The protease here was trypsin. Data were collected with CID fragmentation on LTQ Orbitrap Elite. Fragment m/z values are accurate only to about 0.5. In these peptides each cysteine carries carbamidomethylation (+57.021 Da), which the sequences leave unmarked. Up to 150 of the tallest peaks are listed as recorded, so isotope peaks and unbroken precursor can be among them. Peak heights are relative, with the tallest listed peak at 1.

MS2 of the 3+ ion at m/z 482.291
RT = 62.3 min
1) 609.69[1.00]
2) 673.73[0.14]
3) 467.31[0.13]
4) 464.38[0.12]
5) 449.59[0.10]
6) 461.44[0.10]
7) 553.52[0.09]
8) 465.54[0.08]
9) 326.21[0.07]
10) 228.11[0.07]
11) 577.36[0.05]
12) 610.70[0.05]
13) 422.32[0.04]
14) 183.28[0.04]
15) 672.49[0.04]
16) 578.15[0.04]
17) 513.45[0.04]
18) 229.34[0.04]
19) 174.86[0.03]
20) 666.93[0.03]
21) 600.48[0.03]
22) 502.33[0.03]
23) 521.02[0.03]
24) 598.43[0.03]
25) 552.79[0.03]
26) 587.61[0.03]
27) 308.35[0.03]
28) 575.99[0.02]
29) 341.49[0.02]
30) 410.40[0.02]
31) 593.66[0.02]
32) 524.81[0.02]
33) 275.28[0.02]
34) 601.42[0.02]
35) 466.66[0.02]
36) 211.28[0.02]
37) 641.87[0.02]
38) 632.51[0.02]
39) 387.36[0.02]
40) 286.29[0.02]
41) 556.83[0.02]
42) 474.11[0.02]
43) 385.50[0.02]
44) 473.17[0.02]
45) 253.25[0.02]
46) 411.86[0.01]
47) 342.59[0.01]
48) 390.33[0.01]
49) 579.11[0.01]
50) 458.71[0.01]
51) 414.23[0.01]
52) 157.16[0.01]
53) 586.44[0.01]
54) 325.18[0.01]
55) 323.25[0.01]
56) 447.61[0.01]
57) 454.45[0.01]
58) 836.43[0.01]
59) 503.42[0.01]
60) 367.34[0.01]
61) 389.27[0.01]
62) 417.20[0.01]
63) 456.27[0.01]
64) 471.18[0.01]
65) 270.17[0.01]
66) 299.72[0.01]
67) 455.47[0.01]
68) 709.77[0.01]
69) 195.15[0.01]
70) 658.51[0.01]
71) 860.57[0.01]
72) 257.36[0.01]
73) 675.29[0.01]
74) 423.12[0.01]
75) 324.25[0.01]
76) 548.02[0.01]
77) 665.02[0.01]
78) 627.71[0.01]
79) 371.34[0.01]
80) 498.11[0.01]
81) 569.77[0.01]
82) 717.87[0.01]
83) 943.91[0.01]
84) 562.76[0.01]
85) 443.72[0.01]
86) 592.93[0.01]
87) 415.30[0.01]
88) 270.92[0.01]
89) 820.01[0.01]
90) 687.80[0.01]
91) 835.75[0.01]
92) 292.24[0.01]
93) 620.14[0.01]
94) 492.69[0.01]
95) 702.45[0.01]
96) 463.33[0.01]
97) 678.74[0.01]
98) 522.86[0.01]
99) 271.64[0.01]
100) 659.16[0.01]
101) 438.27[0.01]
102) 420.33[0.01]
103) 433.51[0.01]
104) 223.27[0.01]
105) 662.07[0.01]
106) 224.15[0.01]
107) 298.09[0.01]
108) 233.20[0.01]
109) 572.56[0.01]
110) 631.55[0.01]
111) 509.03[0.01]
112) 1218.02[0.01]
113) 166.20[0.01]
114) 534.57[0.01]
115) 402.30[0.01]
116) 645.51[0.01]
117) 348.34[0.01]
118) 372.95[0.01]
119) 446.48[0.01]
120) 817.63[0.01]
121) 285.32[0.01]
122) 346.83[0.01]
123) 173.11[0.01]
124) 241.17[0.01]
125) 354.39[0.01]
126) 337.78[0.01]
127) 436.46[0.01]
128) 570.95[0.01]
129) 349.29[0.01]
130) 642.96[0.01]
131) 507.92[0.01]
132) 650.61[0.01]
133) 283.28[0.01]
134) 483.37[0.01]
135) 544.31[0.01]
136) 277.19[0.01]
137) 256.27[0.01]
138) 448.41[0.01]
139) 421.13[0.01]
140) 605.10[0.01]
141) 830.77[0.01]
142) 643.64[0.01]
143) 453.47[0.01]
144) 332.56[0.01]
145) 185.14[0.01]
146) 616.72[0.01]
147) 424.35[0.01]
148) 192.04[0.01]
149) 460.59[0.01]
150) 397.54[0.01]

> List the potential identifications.
VKLGDIM[Oxidation]GLLNKK [0.99]

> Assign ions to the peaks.
228.11 -> b2, 308.35 -> y5(2+), 341.49 -> b3, 410.40 -> y7(2+), 449.59 -> y12(3+), 502.33 -> y4, 503.42 -> y4 isotope, 513.45 -> b5, 552.79 -> y10(2+), 600.48 -> y11-H2O(2+), 609.69 -> y11(2+), 672.49 -> y6, 673.73 -> y12(2+)

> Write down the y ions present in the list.
y4, y5, y6, y7, y10, y11 and y12.

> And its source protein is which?
Large ribosomal subunit protein bL19cy (At5g47190, Q8RXX5), residues 113 to 125; the same sequence is also encoded elsewhere (other genes: 2).

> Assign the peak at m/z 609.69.
m/z: 609.69 | Ion: y11(2+) | Description: the last 11 residues (LGDIMGLLNKK), charge 2+